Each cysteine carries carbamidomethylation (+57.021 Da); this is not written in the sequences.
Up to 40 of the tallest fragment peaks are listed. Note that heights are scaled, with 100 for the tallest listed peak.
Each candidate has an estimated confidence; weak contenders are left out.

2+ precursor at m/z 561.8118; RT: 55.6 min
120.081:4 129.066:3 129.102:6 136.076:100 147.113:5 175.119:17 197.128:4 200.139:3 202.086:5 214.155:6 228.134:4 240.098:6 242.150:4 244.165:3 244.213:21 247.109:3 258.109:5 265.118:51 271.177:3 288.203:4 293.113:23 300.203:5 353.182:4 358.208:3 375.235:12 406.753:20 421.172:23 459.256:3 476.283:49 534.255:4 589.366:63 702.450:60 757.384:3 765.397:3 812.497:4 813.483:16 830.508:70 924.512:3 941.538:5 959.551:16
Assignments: 136.076 -> immonium Y | 175.119 -> y1 | 214.155 -> int. QL-CO | 240.098 -> int. EQ-H2O | 242.150 -> int. QL | 258.109 -> int. EQ | 265.118 -> a2 | 271.177 -> y2-NH3 | 288.203 -> y2 | 293.113 -> b2 | 358.208 -> y3-NH3 | 375.235 -> y3 | 406.753 -> y7-H2O 2+ | 421.172 -> b3 | 459.256 -> y4-NH3 | 476.283 -> y4 | 534.255 -> b4 | 589.366 -> y5 | 702.450 -> y6 | 812.497 -> y7-H2O | 813.483 -> y7-NH3 | 830.508 -> y7 | 941.538 -> y8-H2O | 959.551 -> y8
Candidates:
1. YEQLITSIR - 99%
Mass error: +0.9 ppm | Share of listed intensity explained: 88% | Cleavages seen: 8 of 8 | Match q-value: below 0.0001 | Organism: Entamoeba histolytica | Observed mass: 1121.609 Da

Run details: The sample analysed here came from Entamoeba histolytica HM-1:IMSS. For digestion, trypsin was used. Instrument of acquisition: Orbitrap Fusion Lumos.